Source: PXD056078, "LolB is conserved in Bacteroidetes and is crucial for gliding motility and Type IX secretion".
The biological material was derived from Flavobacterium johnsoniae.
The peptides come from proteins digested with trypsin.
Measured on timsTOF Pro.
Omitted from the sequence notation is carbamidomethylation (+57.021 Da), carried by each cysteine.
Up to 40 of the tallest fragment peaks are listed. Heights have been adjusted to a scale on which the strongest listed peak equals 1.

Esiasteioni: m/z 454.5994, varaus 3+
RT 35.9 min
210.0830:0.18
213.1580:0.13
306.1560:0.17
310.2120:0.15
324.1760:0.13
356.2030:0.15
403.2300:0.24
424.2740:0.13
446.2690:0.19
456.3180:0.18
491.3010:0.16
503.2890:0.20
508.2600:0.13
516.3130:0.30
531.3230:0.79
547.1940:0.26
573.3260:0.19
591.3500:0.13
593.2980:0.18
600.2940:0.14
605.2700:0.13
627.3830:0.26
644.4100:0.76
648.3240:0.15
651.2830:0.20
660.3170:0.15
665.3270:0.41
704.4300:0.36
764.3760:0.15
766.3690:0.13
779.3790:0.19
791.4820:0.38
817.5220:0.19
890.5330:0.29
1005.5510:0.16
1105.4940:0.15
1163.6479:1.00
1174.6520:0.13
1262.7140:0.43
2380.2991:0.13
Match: VVSADVFLKVER 99%
Modified residues: none
Mass error: +3.6 ppm
Bonds covered: 8 of 11
Residues the ladder does not order: S3-A4, V10-R12
Ion assignments: y3 = 403.2300; y8++ = 503.2890; y4 = 531.3230; y10-H2O++ = 573.3260; y5-NH3 = 627.3830; y5 = 644.4100; y6 = 791.4820; y7 = 890.5330; y10 = 1163.6479; y11 = 1262.7140